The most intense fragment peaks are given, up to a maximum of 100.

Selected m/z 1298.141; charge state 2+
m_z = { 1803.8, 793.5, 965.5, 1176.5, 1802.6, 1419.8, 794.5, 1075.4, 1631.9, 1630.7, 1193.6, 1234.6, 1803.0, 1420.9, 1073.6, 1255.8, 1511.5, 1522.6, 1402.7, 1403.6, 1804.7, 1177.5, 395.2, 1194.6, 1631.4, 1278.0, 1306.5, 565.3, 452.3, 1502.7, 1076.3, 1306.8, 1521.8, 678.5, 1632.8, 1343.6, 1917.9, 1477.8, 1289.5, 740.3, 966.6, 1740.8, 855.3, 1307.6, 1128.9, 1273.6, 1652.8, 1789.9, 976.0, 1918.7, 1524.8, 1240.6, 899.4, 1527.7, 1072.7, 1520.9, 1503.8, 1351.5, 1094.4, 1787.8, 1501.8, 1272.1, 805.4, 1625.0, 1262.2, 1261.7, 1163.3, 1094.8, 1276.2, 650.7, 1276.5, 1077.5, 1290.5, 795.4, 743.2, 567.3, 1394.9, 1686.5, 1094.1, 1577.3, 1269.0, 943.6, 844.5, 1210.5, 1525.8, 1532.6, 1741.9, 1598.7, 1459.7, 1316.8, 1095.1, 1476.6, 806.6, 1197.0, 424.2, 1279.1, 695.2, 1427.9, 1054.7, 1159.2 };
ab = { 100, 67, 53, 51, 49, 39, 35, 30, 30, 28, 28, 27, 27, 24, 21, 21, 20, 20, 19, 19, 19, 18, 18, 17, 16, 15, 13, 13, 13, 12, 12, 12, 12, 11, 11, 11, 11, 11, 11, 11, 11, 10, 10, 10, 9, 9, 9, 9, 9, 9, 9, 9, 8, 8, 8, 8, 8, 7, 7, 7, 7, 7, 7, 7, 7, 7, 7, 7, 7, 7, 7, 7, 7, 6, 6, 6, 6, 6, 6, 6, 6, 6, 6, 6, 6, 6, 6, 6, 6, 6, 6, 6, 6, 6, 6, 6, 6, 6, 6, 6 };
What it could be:
1) [TMTpro]-FLLDGDEVIITGYC[Carbamidomethyl]QGDGYR	very high, 99%
Modifications: a TMTpro tag on the N-terminus and carbamidomethylation on C14
Calculated mass: 2594.2647 Da
Matched intensity: 47%
Backbone bonds with an ion: 14 of 19
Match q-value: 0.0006
Identified fragments: y3 at 395.2, y5 at 567.3, y6 at 695.2, y7 at 855.3, y9 at 1075.4, y10 at 1176.5, y11 at 1289.5, y12 at 1402.7, y13 at 1501.8, y14 at 1630.7, y16 at 1802.6, y17 at 1917.9, y19^2 at 1072.7, b1 at 452.3, b2 at 565.3, b3 at 678.5, b4 at 793.5, b6 at 965.5, b7 at 1094.4, b8 at 1193.6, b9 at 1306.8, b10 at 1419.8, b11 at 1520.9, b4 M+1 at 794.5, b6 M+1 at 966.6, y9 M+1 at 1076.3, y10 M+1 at 1177.5, b8 M+1 at 1194.6, y11 M+1 at 1290.5, y12 M+1 at 1403.6, b10 M+1 at 1420.9, y17 M+1 at 1918.7

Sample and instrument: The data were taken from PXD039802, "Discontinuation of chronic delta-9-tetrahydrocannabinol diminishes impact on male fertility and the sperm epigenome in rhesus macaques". The material is from Macaca mulatta. Conditions of this sample: run type: fraction series; material: seminal fluid; mixed conditions: pre-THC, moderate THC, heavy THC and post-discontinuation samples plus pooled reference. Proteolysis: trypsin. The peptides were measured on Orbitrap Fusion. Expect fragment mass errors of up to 0.5 m/z.